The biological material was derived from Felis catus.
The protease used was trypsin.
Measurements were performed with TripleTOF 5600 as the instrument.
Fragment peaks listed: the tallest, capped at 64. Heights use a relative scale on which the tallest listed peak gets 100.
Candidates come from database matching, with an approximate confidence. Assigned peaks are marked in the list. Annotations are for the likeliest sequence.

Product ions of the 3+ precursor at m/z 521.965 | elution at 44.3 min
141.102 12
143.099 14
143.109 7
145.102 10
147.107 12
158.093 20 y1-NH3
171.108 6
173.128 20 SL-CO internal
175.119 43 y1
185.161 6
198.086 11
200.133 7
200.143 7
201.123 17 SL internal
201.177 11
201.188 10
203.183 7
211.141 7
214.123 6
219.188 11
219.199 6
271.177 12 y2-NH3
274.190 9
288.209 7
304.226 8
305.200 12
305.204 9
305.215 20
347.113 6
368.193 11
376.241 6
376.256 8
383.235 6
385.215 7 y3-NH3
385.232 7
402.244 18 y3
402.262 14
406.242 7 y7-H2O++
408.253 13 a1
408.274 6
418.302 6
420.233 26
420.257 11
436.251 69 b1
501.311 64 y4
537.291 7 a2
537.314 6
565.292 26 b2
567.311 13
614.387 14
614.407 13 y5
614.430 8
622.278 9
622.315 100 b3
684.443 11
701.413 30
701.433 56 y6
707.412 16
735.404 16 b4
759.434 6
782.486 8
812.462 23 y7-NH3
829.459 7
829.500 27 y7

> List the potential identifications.
[iTRAQ8plex]-MEGLQSLVNLR - 99%

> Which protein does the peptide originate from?
Protein phosphatase 1 regulatory subunit 7 (PPP1R7, A0ABI7XGP7), residues 239 to 249.

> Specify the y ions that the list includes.
y1, y3, y4, y5, y6 and y7.

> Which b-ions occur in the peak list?
b1, b2, b3 and b4.

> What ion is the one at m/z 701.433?
It is y6 at m/z 701.433: the last 6 residues (SLVNLR), charge 1+.